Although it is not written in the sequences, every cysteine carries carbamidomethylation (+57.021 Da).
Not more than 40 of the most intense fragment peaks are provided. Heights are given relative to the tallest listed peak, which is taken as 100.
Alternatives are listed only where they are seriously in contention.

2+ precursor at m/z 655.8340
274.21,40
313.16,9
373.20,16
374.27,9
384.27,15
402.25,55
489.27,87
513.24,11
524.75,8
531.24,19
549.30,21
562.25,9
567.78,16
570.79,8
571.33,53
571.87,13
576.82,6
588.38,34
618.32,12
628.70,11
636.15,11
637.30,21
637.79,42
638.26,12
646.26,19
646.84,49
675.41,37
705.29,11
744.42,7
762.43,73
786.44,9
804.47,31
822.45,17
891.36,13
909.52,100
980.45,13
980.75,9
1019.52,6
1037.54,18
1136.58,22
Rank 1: ASTAAFSSVSQVR
Probability correct: 0.99
Alternative assignments: -
Mods: none | Molecular formula: C55H91N17O20 | Mass error: -7.0 ppm | Share of listed intensity explained: 77% | Backbone bonds with an ion: 9 of 12 | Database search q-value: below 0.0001 | Protein match: Alanine--tRNA ligase (AB1Y20_018732, A0AB34JSZ8) | Order taken from the database: A1-S2, T3-A4, S10-Q11
Peak annotations:
y2	274.21
b4-18	313.16
y3-18 or b5-18	384.27
y3 or b5	402.25
y4	489.27
b6-18	531.24
b6	549.30
y5-17	571.33
y11^2	576.82
y5	588.38
b7-18	618.32
p-18^2	646.84
y6	675.41
b8-18	705.29
y7-18	744.42
y7	762.43
b9-18	804.47
b9	822.45
b10-18	891.36
y8	909.52
y9	980.45
b11-18	1019.52
b11	1037.54
b12	1136.58

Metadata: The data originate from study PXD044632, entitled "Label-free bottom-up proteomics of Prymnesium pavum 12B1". The biological material was derived from Prymnesium parvum. The sample: strain: 12B1; material: lyophilized cell pellet; extract: tryptic peptides (urea/SDS lysate). Digestion protease: trypsin. Which instrument and fragmentation? Orbitrap Fusion and CID. The fragment scans are low resolution (about ±0.5 m/z).